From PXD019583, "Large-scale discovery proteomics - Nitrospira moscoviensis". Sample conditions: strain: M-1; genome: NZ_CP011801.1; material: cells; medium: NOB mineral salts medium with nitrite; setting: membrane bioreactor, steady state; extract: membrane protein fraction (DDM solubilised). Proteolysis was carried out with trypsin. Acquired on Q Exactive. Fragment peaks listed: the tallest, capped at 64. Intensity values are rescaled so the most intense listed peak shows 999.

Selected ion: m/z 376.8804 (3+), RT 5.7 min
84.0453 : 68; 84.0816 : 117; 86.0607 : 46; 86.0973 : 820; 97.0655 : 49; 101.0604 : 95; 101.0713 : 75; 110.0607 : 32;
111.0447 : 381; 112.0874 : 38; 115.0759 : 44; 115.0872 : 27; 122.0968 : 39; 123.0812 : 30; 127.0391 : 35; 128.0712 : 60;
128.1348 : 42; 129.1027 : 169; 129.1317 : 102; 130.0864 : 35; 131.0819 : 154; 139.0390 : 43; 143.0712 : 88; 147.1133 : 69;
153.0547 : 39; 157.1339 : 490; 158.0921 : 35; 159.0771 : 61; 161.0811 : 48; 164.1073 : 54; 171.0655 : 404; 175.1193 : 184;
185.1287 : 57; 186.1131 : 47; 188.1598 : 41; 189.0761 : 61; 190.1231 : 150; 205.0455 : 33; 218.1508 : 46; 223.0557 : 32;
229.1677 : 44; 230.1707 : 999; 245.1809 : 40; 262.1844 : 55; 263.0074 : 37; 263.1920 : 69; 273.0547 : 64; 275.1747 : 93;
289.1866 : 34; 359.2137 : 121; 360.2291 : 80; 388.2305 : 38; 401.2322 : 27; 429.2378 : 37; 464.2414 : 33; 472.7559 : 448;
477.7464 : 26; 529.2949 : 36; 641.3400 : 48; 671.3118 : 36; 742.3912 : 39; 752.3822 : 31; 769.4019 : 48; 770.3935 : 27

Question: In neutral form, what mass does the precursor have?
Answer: It comes to 1127.619 Da, via (m/z − 1.00728) × 3.

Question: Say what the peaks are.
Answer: Imm-Q-17 84.05; Imm-L/I 86.10; Imm-Q 101.07; Imm-R-17 112.09; a2 157.13; y1-17 158.09; y1 175.12; b2 185.13; y3 388.23; y7^2 429.24; y8-17^2 464.24; y8^2 472.76; y9^2 529.29; y6-17 769.40

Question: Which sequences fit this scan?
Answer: ALSAQNRNVR 99%

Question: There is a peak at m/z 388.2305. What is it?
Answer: Peak m/z 388.2305 -> y3: the last 3 residues (NVR), charge 1+.

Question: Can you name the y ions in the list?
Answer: y1, y3, y7, y8 and y9.